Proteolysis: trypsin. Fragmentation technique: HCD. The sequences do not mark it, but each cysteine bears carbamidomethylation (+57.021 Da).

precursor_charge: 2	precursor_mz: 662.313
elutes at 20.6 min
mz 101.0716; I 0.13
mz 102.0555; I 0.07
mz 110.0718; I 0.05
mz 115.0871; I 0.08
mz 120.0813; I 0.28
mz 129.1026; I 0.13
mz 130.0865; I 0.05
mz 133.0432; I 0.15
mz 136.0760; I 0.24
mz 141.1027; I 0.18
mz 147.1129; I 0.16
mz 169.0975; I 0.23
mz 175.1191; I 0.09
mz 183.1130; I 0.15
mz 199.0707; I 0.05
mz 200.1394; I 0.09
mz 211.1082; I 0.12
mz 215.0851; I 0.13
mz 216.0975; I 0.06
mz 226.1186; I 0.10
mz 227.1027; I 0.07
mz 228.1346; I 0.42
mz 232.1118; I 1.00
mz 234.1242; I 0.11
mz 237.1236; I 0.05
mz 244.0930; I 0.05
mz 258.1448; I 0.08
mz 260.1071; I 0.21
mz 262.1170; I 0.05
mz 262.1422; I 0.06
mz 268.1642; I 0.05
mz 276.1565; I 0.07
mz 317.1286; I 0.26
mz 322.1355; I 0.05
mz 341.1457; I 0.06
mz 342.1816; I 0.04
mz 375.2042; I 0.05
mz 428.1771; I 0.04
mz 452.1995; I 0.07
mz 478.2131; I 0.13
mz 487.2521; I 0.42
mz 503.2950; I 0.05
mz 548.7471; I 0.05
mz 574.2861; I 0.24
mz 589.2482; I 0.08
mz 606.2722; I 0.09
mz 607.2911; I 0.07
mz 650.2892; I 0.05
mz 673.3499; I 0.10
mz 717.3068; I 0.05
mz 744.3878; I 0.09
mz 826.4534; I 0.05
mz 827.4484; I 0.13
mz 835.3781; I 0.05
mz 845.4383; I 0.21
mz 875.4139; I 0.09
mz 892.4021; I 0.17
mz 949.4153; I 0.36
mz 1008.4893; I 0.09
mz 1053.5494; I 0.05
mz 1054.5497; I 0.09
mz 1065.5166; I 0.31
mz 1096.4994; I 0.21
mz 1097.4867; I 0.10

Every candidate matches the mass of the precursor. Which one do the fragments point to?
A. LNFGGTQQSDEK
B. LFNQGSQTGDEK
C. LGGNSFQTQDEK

Best fit: A

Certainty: very high
Peaks accounted for: 147.11 = y1; 276.16 = y2; 478.21 = y4; 606.27 = y5; 835.38 = y7; 892.40 = y8; 949.42 = y9; 1096.50 = y10; 548.75 = y10++; 228.13 = b2; 375.20 = b3; 129.10 = y1-H2O; 130.09 = y1-NH3; 258.14 = y2-H2O; 589.25 = y5-NH3; 717.31 = y6-NH3; 211.11 = b2-NH3; 200.14 = a2; 216.10 = int(GGT); 262.12 = int(FGG); 101.07 = imm. Q; 102.06 = imm. E; 120.08 = imm. F
Another precursor seems to contribute: CVGYTAVSPQDK, 2+, precursor 662.81. Ions: 260.11 = b2; 262.14 = y2; 317.13 = b3; 487.25 = y4; 574.29 = y5; 673.35 = y6; 744.39 = y7; 845.44 = y8; 1065.52 = y10